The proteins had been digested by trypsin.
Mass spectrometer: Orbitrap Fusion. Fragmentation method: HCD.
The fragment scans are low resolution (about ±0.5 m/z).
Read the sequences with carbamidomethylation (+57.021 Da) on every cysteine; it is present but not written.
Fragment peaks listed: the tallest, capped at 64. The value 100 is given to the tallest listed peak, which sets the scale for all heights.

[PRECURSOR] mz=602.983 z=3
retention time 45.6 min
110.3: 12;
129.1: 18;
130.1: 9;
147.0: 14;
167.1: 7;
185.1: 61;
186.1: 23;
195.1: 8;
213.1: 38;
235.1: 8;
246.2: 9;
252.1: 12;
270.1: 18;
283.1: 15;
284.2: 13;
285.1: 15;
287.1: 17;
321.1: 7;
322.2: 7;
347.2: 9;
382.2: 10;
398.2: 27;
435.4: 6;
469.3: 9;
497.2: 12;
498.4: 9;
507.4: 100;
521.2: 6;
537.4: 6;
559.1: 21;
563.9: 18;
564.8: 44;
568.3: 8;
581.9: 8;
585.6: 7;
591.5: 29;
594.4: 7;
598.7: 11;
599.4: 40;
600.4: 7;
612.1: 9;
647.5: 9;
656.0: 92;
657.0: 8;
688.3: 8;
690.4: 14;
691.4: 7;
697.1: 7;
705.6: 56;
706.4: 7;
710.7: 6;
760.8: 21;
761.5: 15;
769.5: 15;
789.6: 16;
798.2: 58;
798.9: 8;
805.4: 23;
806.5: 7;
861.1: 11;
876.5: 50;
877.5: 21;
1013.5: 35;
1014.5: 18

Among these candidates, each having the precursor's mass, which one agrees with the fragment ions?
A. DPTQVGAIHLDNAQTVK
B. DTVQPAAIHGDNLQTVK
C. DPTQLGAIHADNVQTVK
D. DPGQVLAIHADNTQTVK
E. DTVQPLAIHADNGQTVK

Answer: D

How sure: near certain, 99%
Marked peaks: y1 147.0 | y2 246.2 | y3 347.2 | y6 690.4 | y7 805.4 | y8 876.5 | y9 1013.5 | y9++ 507.4 | y10++ 563.9 | y11++ 599.4 | y12++ 656.0 | y13++ 705.6 | y14++ 769.5 | y15++ 798.2 | y16+++ 564.8 | b2 213.1 | b3 270.1 | b4 398.2 | b5 497.2 | y1-H2O 129.1 | b2-H2O 195.1 | b3-H2O 252.1 | a2 185.1 | a5 469.3 | y6 M+1 691.4 | y7 M+1 806.5 | y8 M+1 877.5 | y9 M+1 1014.5